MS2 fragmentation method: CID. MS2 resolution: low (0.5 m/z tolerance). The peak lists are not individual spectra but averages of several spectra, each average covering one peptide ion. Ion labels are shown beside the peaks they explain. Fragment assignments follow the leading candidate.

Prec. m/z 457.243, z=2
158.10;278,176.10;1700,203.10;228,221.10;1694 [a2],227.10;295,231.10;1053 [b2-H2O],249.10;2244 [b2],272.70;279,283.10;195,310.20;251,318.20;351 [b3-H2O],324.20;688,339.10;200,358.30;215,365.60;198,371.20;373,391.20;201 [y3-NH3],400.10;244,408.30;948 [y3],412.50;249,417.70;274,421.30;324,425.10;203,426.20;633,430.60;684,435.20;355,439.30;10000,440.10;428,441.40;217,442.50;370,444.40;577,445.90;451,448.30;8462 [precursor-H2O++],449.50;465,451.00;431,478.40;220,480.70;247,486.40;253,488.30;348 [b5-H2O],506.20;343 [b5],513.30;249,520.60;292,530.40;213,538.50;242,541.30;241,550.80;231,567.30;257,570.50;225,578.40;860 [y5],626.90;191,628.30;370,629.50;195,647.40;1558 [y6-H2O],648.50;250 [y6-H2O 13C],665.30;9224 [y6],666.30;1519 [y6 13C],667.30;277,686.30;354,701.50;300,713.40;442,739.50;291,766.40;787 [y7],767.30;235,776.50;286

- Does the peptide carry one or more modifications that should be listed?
  No reportable modification.

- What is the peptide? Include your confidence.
  1) FTSGLFNK (99%)

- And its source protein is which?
  BTB/POZ domain-containing protein 2 (btb2, O74778), residues 169 to 176.

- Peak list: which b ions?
  b2 and b5.

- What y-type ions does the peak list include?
  y3, y5, y6 and y7.

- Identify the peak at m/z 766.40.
  You are looking at y7 at m/z 766.40, which corresponds to the last 7 residues (TSGLFNK), charge 1+.